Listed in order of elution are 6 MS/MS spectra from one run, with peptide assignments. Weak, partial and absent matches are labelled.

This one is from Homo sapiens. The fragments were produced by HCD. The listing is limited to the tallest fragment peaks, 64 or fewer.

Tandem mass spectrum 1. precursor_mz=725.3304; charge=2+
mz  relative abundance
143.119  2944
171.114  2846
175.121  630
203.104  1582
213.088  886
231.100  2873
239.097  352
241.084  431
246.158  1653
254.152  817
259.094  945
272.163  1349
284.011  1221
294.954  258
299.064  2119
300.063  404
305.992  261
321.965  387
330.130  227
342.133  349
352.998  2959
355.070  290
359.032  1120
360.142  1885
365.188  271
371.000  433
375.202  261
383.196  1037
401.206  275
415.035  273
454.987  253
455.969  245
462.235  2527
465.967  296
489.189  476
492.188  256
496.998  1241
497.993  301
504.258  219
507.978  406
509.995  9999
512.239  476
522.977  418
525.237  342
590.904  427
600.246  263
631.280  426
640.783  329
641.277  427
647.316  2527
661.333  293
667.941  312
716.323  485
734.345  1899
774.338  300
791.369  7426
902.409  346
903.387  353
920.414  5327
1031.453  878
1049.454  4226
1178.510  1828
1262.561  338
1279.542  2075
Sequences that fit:
- AVTEEEGSGQSEAR (very high, 99%)
Backbone bonds with an ion: 11 of 13
Peaks accounted for: 175.121: y1 | 246.158: y2 | 375.202: y3 | 462.235: y4 | 647.316: y6 | 734.345: y7 | 791.369: y8 | 920.414: y9 | 1049.454: y10 | 525.237: y10(2+) | 1178.510: y11 | 1279.542: y12 | 171.114: b2 | 272.163: b3 | 401.206: b4 | 716.323: b7 | 774.338: y8-NH3 | 902.409: y9-H2O | 903.387: y9-NH3 | 1031.453: y10-H2O | 631.280: y12-H2O(2+) | 254.152: b3-H2O | 383.196: b4-H2O | 512.239: b5-H2O | 641.277: b6-H2O | 143.119: a2 | 203.104: int(TE-CO) | 213.088: int(TE-H2O) | 231.100: int(TE) | 241.084: int(EE-H2O) | 259.094: int(EE) | 342.133: int(TEE-H2O) | 360.142: int(TEE) | 489.189: int(TEEE)

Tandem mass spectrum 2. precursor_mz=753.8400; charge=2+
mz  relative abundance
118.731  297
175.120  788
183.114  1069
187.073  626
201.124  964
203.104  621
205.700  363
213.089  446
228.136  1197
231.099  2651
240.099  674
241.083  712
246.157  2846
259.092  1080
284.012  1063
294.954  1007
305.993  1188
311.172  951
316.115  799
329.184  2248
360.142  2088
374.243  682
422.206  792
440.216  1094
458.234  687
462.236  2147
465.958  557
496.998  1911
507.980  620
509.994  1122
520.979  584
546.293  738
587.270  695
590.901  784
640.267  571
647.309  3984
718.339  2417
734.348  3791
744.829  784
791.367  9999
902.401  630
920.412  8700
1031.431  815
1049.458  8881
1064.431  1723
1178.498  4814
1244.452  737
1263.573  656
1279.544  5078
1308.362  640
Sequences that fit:
- GAVTEEEGSGQSEAR (very high, 99%)
Backbone bonds with an ion: 10 of 14
Peaks accounted for: 175.120: y1 | 246.157: y2 | 462.236: y4 | 647.309: y6 | 734.348: y7 | 791.367: y8 | 920.412: y9 | 1049.458: y10 | 1178.498: y11 | 1279.544: y12 | 228.136: b3 | 329.184: b4 | 587.270: b6 | 902.401: y9-H2O | 311.172: b4-H2O | 440.216: b5-H2O | 744.829: p-H2O(2+) | 183.114: int(VT-H2O) | 187.073: int(EG) | 201.124: int(VT) | 203.104: int(TE-CO) | 213.089: int(TE-H2O) | 231.099: int(TE) | 241.083: int(EE-H2O) | 259.092: int(EE) | 316.115: int(EEG) | 360.142: int(TEE)

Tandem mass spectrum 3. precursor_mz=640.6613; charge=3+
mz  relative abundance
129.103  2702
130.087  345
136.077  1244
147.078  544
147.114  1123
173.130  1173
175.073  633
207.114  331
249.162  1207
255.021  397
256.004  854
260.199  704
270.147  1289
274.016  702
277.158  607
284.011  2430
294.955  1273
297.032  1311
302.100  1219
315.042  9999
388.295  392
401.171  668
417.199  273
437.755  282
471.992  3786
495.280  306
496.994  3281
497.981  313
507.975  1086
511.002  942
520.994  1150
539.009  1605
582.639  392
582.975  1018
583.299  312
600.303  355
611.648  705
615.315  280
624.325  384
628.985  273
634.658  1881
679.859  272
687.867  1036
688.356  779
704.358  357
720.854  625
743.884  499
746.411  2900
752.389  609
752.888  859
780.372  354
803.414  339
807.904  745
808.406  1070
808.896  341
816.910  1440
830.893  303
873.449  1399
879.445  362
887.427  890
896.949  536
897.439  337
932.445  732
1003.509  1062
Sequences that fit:
- SSIEQ(+0.98)KEENKGGEDKLK (low, 55%)
- SSIEQKEEN(+0.98)KGGEDKLK (low, 45%)
The fragments leave the site open.
Peaks accounted for, taking the likeliest candidate: 147.114: y1 | 260.199: y2 | 388.295: y3 | 746.411: y7 | 437.755: y8(2+) | 687.867: y12(2+) | 752.389: y13(2+) | 816.910: y14(2+) | 873.449: y15(2+) | 582.639: y15(3+) | 611.648: y16(3+) | 175.073: b2 | 417.199: b4 | 830.893: b15(2+) | 887.427: b16(2+) | 129.103: y1-H2O | 130.087: y1-NH3 | 615.315: y11-NH3(2+) | 743.884: y13-NH3(2+) | 807.904: y14-H2O(2+) | 808.406: y14-NH3(2+) | 270.147: b3-H2O | 147.078: a2 | 634.658: p-H2O(3+) | 302.100: int(GED) | 752.888: y13(2+)+i

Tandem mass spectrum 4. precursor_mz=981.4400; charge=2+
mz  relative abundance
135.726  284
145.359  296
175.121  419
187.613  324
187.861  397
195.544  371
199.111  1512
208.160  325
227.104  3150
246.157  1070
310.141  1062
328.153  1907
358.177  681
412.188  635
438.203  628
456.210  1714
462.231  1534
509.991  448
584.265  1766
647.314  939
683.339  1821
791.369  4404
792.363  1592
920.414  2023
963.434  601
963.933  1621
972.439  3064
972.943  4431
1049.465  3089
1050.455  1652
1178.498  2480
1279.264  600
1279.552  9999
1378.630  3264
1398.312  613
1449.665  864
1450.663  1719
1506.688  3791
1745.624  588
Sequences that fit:
- PETQGAVTEEEGSGQSEAR (very high, 99%)
Backbone bonds with an ion: 14 of 18
Peaks accounted for: 175.121: y1 | 246.157: y2 | 462.231: y4 | 647.314: y6 | 791.369: y8 | 920.414: y9 | 1049.465: y10 | 1178.498: y11 | 1279.552: y12 | 1378.630: y13 | 1449.665: y14 | 1506.688: y15 | 227.104: b2 | 328.153: b3 | 456.210: b4 | 584.265: b6 | 683.339: b7 | 358.177: y3-NH3 | 310.141: b3-H2O | 438.203: b4-H2O | 199.111: a2 | 972.439: p-H2O(2+) | 972.943: p-NH3(2+)

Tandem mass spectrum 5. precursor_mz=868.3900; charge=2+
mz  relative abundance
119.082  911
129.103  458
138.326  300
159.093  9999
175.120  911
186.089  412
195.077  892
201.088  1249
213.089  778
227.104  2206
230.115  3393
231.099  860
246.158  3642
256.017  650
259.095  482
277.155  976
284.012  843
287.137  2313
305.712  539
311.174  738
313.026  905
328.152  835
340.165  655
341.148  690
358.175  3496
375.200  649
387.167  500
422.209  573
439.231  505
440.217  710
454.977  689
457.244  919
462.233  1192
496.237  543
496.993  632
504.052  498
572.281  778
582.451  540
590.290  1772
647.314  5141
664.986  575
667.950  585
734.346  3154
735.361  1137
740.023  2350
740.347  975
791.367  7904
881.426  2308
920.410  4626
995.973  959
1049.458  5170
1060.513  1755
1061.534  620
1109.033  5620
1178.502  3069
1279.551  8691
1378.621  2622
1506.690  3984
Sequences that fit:
- TQGAVTEEEGSGQSEAR (high, 90%)
Backbone bonds with an ion: 15 of 16
Peaks accounted for: 175.120: y1 | 246.158: y2 | 375.200: y3 | 462.233: y4 | 590.290: y5 | 647.314: y6 | 734.346: y7 | 791.367: y8 | 920.410: y9 | 1049.458: y10 | 1178.502: y11 | 1279.551: y12 | 1378.621: y13 | 1506.690: y15 | 230.115: b2 | 287.137: b3 | 358.175: b4 | 457.244: b5 | 572.281: y5-H2O | 213.089: b2-NH3 | 340.165: b4-H2O | 341.148: b4-NH3 | 439.231: b5-H2O | 440.217: b5-NH3 | 186.089: int(QG) | 201.088: int(EA) | 231.099: int(TE) | 259.095: int(EE)

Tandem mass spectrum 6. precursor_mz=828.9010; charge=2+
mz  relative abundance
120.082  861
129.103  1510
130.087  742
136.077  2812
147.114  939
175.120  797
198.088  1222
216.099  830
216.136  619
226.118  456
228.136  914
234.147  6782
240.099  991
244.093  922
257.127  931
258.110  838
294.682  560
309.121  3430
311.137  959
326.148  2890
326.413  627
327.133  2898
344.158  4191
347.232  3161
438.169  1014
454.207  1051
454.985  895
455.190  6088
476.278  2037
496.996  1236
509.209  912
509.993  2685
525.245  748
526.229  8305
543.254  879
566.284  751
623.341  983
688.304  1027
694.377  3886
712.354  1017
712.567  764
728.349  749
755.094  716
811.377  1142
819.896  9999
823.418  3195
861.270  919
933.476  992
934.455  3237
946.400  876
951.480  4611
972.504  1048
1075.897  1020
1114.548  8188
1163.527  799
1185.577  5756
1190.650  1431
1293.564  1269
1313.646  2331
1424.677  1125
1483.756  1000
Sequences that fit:
- QSQQAYQEAFEISK (very high, 99%)
Backbone bonds with an ion: 12 of 13
Peaks accounted for: 147.114: y1 | 234.147: y2 | 347.232: y3 | 476.278: y4 | 623.341: y5 | 694.377: y6 | 823.418: y7 | 951.480: y8 | 1114.548: y9 | 1185.577: y10 | 1313.646: y11 | 216.099: b2 | 344.158: b3 | 543.254: b5 | 129.103: y1-H2O | 130.087: y1-NH3 | 216.136: y2-H2O | 933.476: y8-H2O | 934.455: y8-NH3 | 1424.677: y12-NH3 | 712.354: y12-H2O(2+) | 198.088: b2-H2O | 326.148: b3-H2O | 327.133: b3-NH3 | 454.207: b4-H2O | 455.190: b4-NH3 | 525.245: b5-H2O | 526.229: b5-NH3 | 688.304: b6-H2O | 946.400: b8-NH3 | 1163.527: b10-H2O | 1293.564: b11-NH3 | 819.896: p-H2O(2+) | 240.099: int(QE-H2O) | 257.127: int(QQ) | 258.110: int(QE) | 120.082: immonium F | 136.077: immonium Y